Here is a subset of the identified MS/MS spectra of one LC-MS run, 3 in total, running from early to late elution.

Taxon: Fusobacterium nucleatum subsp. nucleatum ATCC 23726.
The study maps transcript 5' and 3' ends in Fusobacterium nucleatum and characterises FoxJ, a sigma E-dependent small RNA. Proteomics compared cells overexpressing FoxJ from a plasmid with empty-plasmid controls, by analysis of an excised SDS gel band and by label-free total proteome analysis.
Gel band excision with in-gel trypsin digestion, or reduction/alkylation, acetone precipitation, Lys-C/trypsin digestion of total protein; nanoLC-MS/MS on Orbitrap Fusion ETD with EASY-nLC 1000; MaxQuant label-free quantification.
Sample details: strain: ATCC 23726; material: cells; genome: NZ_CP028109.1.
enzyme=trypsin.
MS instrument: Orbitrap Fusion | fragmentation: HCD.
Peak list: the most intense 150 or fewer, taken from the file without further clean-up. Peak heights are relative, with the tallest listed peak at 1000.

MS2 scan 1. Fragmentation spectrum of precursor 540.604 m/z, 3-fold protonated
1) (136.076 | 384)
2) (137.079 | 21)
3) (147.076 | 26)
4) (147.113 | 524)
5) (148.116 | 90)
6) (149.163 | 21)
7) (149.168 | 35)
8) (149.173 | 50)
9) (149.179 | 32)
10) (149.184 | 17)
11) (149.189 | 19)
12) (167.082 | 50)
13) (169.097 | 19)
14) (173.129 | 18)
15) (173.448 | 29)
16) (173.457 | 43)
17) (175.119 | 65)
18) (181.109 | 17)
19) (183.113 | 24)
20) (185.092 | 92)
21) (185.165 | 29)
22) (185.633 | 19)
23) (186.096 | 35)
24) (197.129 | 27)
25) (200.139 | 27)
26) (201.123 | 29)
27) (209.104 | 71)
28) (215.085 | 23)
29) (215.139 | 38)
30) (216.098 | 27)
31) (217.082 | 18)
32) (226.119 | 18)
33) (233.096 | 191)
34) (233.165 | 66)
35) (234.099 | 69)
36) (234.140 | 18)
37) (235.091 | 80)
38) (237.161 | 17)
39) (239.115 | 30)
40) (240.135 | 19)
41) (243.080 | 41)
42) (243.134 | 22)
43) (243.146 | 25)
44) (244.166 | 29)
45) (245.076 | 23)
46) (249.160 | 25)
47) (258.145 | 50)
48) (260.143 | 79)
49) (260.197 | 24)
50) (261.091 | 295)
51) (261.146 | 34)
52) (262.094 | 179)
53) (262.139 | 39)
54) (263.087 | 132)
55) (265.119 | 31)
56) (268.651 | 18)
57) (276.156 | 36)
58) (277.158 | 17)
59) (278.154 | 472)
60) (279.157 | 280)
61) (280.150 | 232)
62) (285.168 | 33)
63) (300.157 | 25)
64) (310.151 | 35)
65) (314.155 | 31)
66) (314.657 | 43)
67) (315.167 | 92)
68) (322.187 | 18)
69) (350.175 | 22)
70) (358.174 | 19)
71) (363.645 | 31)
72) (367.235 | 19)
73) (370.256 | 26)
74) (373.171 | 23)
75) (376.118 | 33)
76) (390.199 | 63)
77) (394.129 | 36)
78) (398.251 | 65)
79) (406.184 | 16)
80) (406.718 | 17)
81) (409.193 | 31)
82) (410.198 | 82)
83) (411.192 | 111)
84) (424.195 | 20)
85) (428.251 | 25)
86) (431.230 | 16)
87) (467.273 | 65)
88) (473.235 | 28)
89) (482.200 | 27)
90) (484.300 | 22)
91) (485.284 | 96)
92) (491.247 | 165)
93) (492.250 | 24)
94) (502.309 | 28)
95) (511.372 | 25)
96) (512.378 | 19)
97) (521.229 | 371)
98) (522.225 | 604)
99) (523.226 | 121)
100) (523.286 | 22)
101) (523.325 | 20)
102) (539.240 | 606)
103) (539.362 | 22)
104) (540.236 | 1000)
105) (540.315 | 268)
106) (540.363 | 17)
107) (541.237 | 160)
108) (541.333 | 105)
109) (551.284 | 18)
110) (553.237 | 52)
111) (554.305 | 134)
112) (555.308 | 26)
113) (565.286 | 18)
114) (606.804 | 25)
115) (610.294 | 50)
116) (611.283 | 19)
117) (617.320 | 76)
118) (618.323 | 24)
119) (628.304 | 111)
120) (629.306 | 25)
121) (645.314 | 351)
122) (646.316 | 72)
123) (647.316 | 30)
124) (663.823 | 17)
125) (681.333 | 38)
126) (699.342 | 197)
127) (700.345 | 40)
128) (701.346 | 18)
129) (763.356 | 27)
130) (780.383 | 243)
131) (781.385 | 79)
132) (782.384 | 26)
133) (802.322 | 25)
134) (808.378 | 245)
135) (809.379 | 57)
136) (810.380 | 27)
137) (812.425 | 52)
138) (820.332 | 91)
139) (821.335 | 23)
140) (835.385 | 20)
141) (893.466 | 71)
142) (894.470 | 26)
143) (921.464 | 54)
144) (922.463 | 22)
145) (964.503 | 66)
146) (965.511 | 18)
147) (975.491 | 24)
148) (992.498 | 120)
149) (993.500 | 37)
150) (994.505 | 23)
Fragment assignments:
147.113	y1 +K
276.156	y2 +E
390.199	y3 +N
491.247	y4 +T
628.304	y5 +H
314.657	y5^2+
699.342	y6 +A
350.175	y6^2+
812.425	y7 +I
406.718	y7^2+
975.491	y8 +Y
285.168	b2 +RQ
398.251	b3 +I
485.284	b4 +S
243.146	b4^2+
645.314	b5 +C[+57.0215]
808.378	b6 +Y
921.464	b7 +I
992.498	b8 +A
565.286	b9^2+ +H
258.145	y2-H2O
373.171	y3-NH3
473.235	y4-H2O
610.294	y5-H2O
611.283	y5-NH3
681.333	y6-H2O
467.273	b4-H2O
234.140	b4-H2O^2+
314.155	b5-H2O^2+
606.804	b10-H2O^2+
663.823	b11-H2O^2+
370.256	a3
617.320	a5
780.383	a6
893.466	a7
964.503	a8
310.151	internal-AHT
322.187	internal-IAH
424.195	internal-AHTN
482.200	internal-HTNE
136.076	immonium Y
137.079	immonium Y 13C
148.116	y1 13C
492.250	y4 13C
618.323	a5 13C
629.306	y5 13C
646.316	b5 13C
647.316	b5 13C2
700.345	y6 13C
701.346	y6 13C2
781.385	a6 13C
782.384	a6 13C2
809.379	b6 13C
810.380	b6 13C2
894.470	a7 13C
922.463	b7 13C
965.511	a8 13C
993.500	b8 13C
994.505	b8 13C2
Putative peptide: RQISC[+57.0215]YIAHTNEK
ID confidence: high, 99%

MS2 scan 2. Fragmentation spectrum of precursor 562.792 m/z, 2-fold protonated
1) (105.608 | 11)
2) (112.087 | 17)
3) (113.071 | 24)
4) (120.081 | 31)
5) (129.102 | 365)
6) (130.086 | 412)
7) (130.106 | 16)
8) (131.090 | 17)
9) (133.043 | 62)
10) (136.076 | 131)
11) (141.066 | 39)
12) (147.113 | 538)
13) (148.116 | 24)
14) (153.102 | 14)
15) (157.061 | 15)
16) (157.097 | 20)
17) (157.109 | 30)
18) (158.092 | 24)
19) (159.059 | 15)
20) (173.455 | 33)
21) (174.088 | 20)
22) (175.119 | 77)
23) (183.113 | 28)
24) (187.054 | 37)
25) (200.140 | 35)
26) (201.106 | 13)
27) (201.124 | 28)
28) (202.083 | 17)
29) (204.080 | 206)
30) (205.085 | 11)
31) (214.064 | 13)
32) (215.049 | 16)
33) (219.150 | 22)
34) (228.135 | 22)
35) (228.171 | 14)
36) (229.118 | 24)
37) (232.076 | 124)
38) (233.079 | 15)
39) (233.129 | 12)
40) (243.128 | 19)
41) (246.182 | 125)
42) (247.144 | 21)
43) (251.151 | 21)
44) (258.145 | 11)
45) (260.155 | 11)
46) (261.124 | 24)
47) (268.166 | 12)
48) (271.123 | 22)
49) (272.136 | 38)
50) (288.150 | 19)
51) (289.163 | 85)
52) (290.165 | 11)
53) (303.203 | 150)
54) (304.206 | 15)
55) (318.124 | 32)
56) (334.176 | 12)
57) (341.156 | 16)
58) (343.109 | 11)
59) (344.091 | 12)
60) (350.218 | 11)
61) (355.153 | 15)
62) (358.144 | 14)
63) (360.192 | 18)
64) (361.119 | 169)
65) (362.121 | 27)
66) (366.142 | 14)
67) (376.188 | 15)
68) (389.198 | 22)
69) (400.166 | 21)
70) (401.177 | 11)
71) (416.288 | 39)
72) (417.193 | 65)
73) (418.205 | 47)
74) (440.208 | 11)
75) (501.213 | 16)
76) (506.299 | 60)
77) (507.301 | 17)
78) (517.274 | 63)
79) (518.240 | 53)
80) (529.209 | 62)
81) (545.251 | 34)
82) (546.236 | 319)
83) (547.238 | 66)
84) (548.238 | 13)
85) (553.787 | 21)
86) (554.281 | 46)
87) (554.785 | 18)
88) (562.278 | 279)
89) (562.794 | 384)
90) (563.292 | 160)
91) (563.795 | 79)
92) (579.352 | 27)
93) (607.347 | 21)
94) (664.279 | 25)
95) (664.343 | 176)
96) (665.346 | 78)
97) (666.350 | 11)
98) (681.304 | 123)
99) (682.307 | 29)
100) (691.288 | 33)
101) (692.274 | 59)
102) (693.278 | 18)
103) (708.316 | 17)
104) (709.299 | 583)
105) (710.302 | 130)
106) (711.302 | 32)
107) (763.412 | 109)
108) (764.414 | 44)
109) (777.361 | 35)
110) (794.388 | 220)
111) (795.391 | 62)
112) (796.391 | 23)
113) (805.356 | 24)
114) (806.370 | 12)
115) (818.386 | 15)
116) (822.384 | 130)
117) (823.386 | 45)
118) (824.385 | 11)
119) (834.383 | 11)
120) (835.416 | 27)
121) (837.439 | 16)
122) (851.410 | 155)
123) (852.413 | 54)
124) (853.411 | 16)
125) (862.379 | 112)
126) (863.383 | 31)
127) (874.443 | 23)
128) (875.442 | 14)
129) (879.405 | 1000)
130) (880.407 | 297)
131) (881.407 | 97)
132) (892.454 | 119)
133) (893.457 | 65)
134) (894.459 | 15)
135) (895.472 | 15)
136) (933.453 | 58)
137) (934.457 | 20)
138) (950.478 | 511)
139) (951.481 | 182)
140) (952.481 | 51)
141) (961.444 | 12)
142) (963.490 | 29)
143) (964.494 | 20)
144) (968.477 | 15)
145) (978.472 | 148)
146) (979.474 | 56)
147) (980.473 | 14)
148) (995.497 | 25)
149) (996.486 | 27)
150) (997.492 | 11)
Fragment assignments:
147.113	y1 +K
246.182	y2 +V
303.203	y3 +G
416.288	y4 +L
579.352	y5 +Y
837.439	y7 +EE
968.477	y8 +M
288.150	b2 +RM
417.193	b3 +E
546.236	b4 +E
709.299	b5 +Y
355.153	b5^2+
822.384	b6 +L
879.405	b7 +G
440.208	b7^2+
978.472	b8 +V
129.102	y1-H2O
130.086	y1-NH3
228.171	y2-H2O
271.123	b2-NH3
400.166	b3-NH3
529.209	b4-NH3
691.288	b5-H2O
692.274	b5-NH3
805.356	b6-NH3
862.379	b7-NH3
961.444	b8-NH3
260.155	a2
389.198	a3
518.240	a4
681.304	a5
794.388	a6
851.410	a7
950.478	a8
553.787	precursor-H2O^2+
554.281	precursor-NH3^2+
562.794	precursor^2+
157.097	internal-GV
334.176	internal-YLG
112.087	immonium R-NH3
136.076	immonium Y
130.106	y1-H2O 13C
131.090	y1-NH3 13C
148.116	y1 13C
304.206	y3 13C
547.238	b4 13C
548.238	b4 13C2
554.785	precursor-NH3^2+ 13C
563.292	precursor^2+ 13C
563.795	precursor^2+ 13C2
682.307	a5 13C
693.278	b5-NH3 13C
710.302	b5 13C
711.302	b5 13C2
795.391	a6 13C
796.391	a6 13C2
823.386	b6 13C
824.385	b6 13C2
852.413	a7 13C
853.411	a7 13C2
863.383	b7-NH3 13C
880.407	b7 13C
881.407	b7 13C2
951.481	a8 13C
952.481	a8 13C2
979.474	b8 13C
980.473	b8 13C2
Putative peptide: RMEEYLGVK
ID confidence: high, 99%

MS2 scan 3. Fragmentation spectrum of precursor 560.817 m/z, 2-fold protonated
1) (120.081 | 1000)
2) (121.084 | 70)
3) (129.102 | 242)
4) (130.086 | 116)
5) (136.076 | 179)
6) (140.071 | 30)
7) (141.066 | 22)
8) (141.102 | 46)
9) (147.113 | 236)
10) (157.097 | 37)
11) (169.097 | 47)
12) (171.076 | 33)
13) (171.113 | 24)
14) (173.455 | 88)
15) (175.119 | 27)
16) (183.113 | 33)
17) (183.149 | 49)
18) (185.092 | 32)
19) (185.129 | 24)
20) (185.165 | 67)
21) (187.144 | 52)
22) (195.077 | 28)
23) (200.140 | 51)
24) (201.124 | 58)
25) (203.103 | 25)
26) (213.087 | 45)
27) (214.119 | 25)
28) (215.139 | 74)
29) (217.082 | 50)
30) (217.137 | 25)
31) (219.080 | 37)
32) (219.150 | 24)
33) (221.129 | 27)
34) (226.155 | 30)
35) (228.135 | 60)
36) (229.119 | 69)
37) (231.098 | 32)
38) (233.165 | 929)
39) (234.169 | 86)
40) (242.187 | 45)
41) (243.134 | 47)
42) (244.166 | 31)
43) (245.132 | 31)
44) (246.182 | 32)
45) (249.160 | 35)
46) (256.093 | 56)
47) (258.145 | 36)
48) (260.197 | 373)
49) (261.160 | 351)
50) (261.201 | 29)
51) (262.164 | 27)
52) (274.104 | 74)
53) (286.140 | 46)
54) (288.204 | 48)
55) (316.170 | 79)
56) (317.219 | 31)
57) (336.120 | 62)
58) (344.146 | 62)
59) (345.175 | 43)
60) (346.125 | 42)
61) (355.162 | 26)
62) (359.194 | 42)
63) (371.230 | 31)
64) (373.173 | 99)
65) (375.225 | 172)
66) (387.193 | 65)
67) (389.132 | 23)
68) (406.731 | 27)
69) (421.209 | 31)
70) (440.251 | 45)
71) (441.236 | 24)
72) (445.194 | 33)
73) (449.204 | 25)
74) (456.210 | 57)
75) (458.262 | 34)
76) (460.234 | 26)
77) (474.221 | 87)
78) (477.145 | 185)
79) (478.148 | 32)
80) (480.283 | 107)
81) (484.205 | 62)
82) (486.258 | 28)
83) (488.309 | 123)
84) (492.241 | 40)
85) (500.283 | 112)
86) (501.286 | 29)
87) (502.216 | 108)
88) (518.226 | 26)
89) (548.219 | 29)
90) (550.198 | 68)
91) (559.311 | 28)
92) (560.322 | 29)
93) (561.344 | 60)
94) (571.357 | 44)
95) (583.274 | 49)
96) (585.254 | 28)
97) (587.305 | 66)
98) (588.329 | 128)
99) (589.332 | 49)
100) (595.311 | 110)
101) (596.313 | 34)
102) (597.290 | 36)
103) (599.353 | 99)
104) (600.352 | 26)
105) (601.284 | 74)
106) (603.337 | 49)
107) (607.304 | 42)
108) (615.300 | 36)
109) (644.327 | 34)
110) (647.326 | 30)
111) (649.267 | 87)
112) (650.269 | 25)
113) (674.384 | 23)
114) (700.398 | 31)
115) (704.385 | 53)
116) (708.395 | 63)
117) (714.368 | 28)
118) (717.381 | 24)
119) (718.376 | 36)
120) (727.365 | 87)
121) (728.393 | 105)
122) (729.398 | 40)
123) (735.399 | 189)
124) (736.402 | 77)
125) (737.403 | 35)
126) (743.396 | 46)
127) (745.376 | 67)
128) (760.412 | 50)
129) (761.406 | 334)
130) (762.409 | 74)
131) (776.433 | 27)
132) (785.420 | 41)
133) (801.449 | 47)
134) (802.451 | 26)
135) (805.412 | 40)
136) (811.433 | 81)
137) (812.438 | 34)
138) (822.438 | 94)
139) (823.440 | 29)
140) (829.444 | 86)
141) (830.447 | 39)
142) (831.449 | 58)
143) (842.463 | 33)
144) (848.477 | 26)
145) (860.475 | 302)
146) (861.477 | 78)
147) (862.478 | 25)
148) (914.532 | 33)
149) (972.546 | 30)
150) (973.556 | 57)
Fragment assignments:
147.113	y1 +K
260.197	y2 +L
375.225	y3 +D
488.309	y4 +I
603.337	y5 +D
704.385	y6 +T
761.406	y7 +G
860.475	y8 +V
973.556	y9 +L
261.160	b2 +FL
129.102	y1-H2O
130.086	y1-NH3
242.187	y2-H2O
743.396	y7-H2O
842.463	y8-H2O
500.283	b5-H2O
728.393	b7-H2O
233.165	a2
157.097	internal-VG
201.124	internal-DI-CO
217.082	internal-TD
229.119	internal-DI
256.093	internal-GTD-H2O
258.145	internal-VGT
274.104	internal-GTD
344.146	internal-DID
371.230	internal-LVGT
373.173	internal-VGTD
445.194	internal-TDID
120.081	immonium F
121.084	immonium F 13C
234.169	a2 13C
261.201	y2 13C
262.164	b2 13C
501.286	b5-H2O 13C
729.398	b7-H2O 13C
762.409	y7 13C
861.477	y8 13C
862.478	y8 13C2
Putative peptide: FLVGTDIDLK
ID confidence: high, 99%
Probably mixed in: RTEIVETIFGMRPK, charge 3, m/z 559.64; its peaks: y2 244.166, y5 588.329, b5 599.353, y6 735.399, b7 829.444